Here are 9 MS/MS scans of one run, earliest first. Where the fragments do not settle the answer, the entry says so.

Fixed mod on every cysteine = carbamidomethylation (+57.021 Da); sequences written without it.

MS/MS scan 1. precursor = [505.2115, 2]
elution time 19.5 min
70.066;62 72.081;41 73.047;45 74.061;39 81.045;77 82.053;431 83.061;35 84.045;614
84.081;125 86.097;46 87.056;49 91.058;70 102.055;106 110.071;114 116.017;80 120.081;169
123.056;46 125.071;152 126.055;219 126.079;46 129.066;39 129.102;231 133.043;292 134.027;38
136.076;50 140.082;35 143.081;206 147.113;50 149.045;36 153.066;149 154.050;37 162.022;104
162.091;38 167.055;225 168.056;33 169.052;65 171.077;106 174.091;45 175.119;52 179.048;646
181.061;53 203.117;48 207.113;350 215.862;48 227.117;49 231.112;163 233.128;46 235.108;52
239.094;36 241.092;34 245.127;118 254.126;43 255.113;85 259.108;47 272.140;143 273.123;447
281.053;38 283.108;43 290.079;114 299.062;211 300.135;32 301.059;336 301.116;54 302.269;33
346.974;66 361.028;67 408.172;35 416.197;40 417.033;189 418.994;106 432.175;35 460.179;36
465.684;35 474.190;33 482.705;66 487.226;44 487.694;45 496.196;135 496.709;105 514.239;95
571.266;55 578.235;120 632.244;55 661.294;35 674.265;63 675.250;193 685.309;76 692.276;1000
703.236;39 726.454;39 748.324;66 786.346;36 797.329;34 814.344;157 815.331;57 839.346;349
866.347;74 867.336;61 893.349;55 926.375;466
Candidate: no confident match

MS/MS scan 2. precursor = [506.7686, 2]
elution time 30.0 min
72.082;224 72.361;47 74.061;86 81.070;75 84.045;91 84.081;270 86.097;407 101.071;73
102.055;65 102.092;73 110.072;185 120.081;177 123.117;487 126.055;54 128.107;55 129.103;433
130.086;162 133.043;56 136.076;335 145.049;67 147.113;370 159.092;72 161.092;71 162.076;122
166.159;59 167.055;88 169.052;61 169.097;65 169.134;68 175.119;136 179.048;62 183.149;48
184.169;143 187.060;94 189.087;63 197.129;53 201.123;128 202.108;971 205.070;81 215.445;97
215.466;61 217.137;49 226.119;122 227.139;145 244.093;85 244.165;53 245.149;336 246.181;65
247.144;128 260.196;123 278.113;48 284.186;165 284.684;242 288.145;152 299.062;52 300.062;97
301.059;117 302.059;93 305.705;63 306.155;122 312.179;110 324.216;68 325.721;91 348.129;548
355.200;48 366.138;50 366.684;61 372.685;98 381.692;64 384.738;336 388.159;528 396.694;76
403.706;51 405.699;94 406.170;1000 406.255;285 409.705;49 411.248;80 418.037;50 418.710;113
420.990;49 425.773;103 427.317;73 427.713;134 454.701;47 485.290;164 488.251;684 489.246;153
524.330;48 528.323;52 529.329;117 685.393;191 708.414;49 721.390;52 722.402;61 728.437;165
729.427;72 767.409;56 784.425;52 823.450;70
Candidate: none found

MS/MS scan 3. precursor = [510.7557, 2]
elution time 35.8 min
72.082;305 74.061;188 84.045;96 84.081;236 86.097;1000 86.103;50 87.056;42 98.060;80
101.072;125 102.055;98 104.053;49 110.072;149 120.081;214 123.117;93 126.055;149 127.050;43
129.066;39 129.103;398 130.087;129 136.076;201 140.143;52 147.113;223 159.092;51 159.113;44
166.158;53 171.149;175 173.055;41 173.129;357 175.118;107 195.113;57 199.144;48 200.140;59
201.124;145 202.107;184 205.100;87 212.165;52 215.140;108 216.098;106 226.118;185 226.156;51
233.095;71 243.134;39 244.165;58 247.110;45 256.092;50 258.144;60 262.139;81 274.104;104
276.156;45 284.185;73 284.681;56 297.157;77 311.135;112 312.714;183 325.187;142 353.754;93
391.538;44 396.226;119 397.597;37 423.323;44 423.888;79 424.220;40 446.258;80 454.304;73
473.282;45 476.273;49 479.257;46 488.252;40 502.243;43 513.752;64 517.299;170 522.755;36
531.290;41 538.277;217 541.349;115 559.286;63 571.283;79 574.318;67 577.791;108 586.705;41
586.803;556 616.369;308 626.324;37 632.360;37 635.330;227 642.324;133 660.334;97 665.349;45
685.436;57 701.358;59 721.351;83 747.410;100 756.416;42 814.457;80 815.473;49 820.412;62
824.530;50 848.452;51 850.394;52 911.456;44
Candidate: GDTMVAGLEK
Posterior probability: 99%
Protein: Progranulin (Grn, P28798); Species: Mus musculus; Residues the ladder does not order: G1-D2, G7-L8
Annotation: 86.097 = immonium L/I; 129.103 = y1-H2O; 616.369 = y6; 72.082 = immonium V; 84.081 = immonium K-NH3; 147.113 = y1; 74.061 = immonium T; 517.299 = y5; 130.087 = y1-NH3; 274.104 = b3; 747.410 = y7; 102.055 = immonium E; 84.045 = immonium E-H2O; 446.258 = y4; 258.144 = y2-H2O; 848.452 = y8; 256.092 = b3-H2O; 104.053 = immonium M; 276.156 = y2; 502.243 = precursor-NH3²⁺; 173.055 = b2

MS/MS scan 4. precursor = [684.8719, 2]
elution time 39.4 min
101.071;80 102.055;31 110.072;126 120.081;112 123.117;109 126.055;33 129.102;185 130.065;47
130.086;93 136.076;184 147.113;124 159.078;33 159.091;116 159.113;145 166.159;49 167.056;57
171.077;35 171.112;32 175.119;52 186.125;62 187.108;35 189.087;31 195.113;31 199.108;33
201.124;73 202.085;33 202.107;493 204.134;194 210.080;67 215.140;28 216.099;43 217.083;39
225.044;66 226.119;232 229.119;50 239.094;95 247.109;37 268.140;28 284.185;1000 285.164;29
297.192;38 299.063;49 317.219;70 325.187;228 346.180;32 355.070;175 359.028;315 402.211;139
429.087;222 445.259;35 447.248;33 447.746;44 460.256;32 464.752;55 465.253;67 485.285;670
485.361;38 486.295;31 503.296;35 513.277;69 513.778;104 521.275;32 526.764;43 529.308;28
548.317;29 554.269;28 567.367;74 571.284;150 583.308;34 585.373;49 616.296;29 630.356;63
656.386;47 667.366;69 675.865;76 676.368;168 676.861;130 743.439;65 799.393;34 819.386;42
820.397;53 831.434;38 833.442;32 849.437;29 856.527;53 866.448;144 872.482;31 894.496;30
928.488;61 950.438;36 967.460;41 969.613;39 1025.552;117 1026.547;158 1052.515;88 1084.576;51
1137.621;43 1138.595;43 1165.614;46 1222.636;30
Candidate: QRPGQGLEWIGK
Posterior probability: 90%
Residues the ladder does not order: Q1-R2, P3-E8
Annotation: 485.285 = y4-H2O; 204.134 = y2; 129.102 = y1-H2O; 676.368 = precursor-NH3²⁺; 866.448 = b8; 147.113 = y1; 159.091 = immonium W; 130.086 = y1-NH3; 1052.515 = b9; 101.071 = a1; 675.865 = precursor-H2O²⁺; 317.219 = y3; 186.125 = y2-H2O; 1084.576 = y10; 1165.614 = b10; 526.764 = b9²⁺; 1137.621 = a10; 187.108 = y2-NH3; 503.296 = y4; 583.308 = b10²⁺; 102.055 = immonium E; 1222.636 = b11; 285.164 = b2; 268.140 = b2-NH3

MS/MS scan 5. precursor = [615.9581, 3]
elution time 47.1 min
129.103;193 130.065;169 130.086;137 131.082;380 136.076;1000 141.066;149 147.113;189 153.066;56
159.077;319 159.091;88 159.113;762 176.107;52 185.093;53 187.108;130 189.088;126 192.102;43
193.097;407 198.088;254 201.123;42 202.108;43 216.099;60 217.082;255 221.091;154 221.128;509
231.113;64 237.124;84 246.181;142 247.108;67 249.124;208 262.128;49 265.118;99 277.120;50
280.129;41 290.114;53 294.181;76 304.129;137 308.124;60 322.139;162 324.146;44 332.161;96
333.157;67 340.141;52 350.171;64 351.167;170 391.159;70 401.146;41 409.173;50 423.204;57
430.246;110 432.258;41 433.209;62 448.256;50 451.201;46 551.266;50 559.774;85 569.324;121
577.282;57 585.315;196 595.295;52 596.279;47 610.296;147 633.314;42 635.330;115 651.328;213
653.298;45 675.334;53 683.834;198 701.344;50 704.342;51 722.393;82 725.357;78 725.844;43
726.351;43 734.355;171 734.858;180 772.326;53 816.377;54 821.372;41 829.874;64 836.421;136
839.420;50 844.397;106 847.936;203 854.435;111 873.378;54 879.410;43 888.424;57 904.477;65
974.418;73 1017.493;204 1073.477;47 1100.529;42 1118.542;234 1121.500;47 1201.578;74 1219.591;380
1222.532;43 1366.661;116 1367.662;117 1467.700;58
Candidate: ASGYTLTSYWM[Oxidation]HWVK
Posterior probability: 98%
Protein: HC protein (HC, A0A0C6E3V3); Species: Mus musculus; Residues the ladder does not order: A1-S2, L6-M11
Annotation: 136.076 = immonium Y; 131.082 = a2; 159.077 = b2; 198.088 = b3-H2O; 683.834 = y10²⁺; 129.103 = y1-H2O; 147.113 = y1; 734.858 = y11²⁺ iso1; 734.355 = y11²⁺; 322.139 = GYT internal; 141.066 = b2-H2O; 246.181 = y2; 304.129 = GYT-H2O internal; 130.086 = y1-NH3; 569.324 = y4; 1367.662 = y10 iso1; 1366.661 = y10; 844.397 = y13²⁺; 159.091 = immonium W; 725.357 = y11-H2O²⁺; 350.171 = y5-NH3²⁺; 308.124 = SGY internal; 216.099 = b3; 1467.700 = y11; 675.334 = y10-NH3²⁺; 290.114 = SGY-H2O internal; 409.173 = SGYT internal; 726.351 = y11-NH3²⁺ iso1; 879.410 = y14-NH3²⁺; 725.844 = y11-NH3²⁺; 432.258 = y3

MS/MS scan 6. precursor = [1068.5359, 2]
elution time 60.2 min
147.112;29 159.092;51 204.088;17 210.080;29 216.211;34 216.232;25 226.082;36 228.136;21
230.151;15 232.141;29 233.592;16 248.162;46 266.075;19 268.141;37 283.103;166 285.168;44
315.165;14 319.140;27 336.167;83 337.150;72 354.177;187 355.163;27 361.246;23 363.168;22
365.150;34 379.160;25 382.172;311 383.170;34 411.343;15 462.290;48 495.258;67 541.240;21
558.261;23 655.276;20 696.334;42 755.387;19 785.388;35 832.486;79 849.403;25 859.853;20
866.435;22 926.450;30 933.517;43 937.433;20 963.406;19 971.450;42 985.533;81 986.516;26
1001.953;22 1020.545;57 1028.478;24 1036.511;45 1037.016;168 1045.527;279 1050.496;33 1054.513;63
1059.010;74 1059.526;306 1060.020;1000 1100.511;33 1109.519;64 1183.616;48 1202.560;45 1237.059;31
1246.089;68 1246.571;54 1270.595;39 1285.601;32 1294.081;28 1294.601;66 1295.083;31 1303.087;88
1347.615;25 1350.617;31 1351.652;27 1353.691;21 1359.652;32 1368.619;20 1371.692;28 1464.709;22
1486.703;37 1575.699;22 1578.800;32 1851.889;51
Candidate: QRPGQGLEWIGEINPNDGR
Posterior probability: 90%
Protein: Ig heavy chain V region TEPC 1017 (P03980); Species: Mus musculus; Residues the ladder does not order: Q1-R2, P3-G4, Q5-E8, W9-I10, G11-E12, I13-N14, P15-D17, G18-R19
Annotation: 1060.020 = precursor-NH3²⁺; 1059.526 = precursor-H2O²⁺; 1851.889 = y17; 159.092 = immonium W; 285.168 = b2; 971.450 = y9; 1270.595 = y11; 268.141 = b2-NH3; 785.388 = y7; 1578.800 = b14; 926.450 = y17²⁺; 232.141 = y2; 1351.652 = b12; 849.403 = y15²⁺; 558.261 = y5; 866.435 = b8; 541.240 = y5-NH3; 655.276 = y6-NH3

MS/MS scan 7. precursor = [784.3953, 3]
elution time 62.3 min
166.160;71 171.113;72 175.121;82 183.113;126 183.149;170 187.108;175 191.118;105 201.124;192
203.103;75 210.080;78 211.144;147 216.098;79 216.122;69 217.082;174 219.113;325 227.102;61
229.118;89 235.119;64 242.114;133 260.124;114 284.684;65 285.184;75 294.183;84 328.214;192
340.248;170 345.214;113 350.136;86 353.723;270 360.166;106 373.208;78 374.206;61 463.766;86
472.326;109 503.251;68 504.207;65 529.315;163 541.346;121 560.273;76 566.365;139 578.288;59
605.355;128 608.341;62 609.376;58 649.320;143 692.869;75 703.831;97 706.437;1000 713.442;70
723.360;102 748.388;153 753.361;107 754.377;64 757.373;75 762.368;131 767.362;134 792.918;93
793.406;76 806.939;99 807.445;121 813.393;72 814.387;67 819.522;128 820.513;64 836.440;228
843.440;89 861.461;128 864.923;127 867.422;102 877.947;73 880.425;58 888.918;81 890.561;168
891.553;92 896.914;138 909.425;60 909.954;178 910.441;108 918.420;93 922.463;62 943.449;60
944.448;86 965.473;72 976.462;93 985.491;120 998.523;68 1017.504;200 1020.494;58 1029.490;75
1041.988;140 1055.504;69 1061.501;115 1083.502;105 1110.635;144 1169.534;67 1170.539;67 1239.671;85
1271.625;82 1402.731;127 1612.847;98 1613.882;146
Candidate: FAVSQM[Oxidation]SSLLDSAHLVASSTQR
Posterior probability: 99%
Protein: AP-3 complex subunit delta-1 (Ap3d1, O54774); Species: Mus musculus; Residues the ladder does not order: F1-A2, S4-Q5, S8-L9, D11-A13, H14-L15, S18-Q21
Annotation: 219.113 = b2; 836.440 = y16²⁺; 1017.504 = y19²⁺; 909.954 = y17²⁺; 748.388 = y7; 649.320 = y6; 191.118 = a2; 792.918 = y15²⁺; 1271.625 = y12; 175.121 = y1; 560.273 = y5-H2O; 692.869 = y13²⁺; 965.473 = b19-H2O²⁺; 998.523 = y9; 922.463 = b18-NH3²⁺; 578.288 = y5

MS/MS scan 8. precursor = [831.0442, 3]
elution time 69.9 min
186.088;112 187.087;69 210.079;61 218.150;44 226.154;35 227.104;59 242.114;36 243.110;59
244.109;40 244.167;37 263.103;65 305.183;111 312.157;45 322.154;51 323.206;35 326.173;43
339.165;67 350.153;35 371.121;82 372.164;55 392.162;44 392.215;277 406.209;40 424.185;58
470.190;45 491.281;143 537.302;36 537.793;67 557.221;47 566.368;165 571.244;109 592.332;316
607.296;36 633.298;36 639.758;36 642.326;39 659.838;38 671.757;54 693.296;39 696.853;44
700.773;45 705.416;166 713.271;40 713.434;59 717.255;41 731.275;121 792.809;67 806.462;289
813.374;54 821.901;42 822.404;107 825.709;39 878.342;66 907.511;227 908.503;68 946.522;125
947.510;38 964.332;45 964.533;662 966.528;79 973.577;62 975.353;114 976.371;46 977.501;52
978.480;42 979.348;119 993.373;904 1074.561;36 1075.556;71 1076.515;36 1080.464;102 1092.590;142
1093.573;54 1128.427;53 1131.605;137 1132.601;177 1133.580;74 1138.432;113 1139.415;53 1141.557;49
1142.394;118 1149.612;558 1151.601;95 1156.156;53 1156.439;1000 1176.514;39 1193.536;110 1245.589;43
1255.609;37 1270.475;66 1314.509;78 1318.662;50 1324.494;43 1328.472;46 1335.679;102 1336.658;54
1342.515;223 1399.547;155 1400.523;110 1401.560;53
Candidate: none found

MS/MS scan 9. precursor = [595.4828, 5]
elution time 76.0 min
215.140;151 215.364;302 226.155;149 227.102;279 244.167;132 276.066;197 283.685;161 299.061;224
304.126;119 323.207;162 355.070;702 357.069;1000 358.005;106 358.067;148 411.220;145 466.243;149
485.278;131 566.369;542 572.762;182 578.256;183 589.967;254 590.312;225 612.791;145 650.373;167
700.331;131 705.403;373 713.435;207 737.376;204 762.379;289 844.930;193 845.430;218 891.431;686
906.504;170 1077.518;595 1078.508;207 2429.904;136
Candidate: none found

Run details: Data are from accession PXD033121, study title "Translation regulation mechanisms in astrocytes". The sample comes from Mus musculus. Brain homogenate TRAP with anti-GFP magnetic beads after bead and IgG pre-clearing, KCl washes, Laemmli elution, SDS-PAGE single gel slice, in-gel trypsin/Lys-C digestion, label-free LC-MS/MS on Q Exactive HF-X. Protease: trypsin. Fragmented using HCD.